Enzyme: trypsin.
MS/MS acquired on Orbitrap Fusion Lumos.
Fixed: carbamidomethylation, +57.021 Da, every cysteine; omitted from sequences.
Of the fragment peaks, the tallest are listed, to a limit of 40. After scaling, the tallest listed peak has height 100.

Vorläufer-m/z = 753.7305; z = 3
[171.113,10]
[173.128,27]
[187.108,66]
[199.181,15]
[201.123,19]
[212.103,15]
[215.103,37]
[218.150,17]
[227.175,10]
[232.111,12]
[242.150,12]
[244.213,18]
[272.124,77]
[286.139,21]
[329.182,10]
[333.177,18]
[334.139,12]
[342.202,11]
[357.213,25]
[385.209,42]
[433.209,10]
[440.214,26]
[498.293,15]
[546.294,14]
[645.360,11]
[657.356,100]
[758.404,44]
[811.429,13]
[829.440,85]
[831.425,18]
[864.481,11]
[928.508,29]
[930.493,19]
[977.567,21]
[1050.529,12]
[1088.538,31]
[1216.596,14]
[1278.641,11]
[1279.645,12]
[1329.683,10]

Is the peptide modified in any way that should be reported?
No modifications to list.

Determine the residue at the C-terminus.
K = lysine.

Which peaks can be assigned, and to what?
218.150 -> y2+, 333.177 -> y3+, 657.356 -> y6+, 329.182 -> y6++, 758.404 -> y7+, 829.440 -> y8+, 928.508 -> y9+, 1088.538 -> y10+, 1216.596 -> y11+, 1329.683 -> y12+, 215.103 -> b2+, 272.124 -> b3+, 385.209 -> b4+, 498.293 -> b5+, 645.360 -> b6+, 831.425 -> b8+, 930.493 -> b9+, 201.123 -> y2-NH3+, 811.429 -> y8-H2O+, 187.108 -> a2+, 357.213 -> a4+, 171.113 -> GI internal, 199.181 -> IL-CO internal, 212.103 -> PN internal, 227.175 -> IL internal, 242.150 -> LQ internal, 286.139 -> GEV internal, 334.139 -> FGE internal, 342.202 -> EVL internal, 433.209 -> FGEV internal, 440.214 -> PNID internal

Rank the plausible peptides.
#1 DVGILFGEVLQCVATPNIDAK: firm, 99%